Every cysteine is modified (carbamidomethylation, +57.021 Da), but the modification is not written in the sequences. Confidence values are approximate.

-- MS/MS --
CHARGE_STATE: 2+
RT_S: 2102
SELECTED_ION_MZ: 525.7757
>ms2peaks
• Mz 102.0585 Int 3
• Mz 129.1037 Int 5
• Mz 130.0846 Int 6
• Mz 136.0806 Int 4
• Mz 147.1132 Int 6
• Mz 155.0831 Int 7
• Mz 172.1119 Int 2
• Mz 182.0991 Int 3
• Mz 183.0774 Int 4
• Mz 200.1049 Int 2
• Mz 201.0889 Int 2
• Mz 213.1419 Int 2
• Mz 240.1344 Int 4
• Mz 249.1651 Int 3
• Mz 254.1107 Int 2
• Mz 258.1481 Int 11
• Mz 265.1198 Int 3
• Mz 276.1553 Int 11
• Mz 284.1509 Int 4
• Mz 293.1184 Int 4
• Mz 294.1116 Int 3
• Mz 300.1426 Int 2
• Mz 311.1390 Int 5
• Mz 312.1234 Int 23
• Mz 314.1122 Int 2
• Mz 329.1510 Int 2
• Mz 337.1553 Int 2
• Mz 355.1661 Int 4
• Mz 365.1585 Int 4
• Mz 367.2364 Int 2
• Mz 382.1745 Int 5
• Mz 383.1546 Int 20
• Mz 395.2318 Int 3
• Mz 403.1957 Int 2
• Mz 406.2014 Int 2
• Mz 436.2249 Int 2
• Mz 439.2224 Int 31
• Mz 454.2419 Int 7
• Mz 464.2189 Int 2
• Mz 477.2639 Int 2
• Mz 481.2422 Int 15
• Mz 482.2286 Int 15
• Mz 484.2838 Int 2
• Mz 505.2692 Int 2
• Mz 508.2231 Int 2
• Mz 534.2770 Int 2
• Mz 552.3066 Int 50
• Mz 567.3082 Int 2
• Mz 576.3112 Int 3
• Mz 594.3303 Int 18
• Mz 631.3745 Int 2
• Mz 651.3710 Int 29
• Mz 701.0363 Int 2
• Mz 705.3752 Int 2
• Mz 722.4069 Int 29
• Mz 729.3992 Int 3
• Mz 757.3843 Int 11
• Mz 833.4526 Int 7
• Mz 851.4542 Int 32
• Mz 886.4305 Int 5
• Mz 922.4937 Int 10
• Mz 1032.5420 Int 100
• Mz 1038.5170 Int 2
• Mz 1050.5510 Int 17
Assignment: QAEAVLYEK
P(correct): 0.99
PTMs: none | Monoisotopic mass: 1049.5393 Da | Precursor mass error: -2.4 ppm | Explained intensity: 66% | Cleavages seen: 8 of 8
Peak labels: 129.1037 is y1-H2O, 130.0846 is y1-NH3, 147.1132 is y1, 172.1119 is a2, 183.0774 is b2-NH3, 200.1049 is b2, 201.0889 is int(AE), 258.1481 is y2-H2O, 276.1553 is y2, 311.1390 is b3-H2O, 312.1234 is b3-NH3, 329.1510 is b3, 382.1745 is b4-H2O, 383.1546 is b4-NH3, 406.2014 is int(LYE), 439.2224 is y3, 481.2422 is b5-H2O, 482.2286 is b5-NH3, 505.2692 is int(VLYE), 552.3066 is y4, 594.3303 is b6-H2O, 651.3710 is y5, 705.3752 is y6-NH3, 722.4069 is y6, 757.3843 is b7-H2O, 833.4526 is y7-H2O, 851.4542 is y7, 886.4305 is b8-H2O, 922.4937 is y8, 1050.5510 is precursor

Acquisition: Sample source (organism): Arabidopsis thaliana. Protease used: trypsin. The measurements were made on TripleTOF 5600.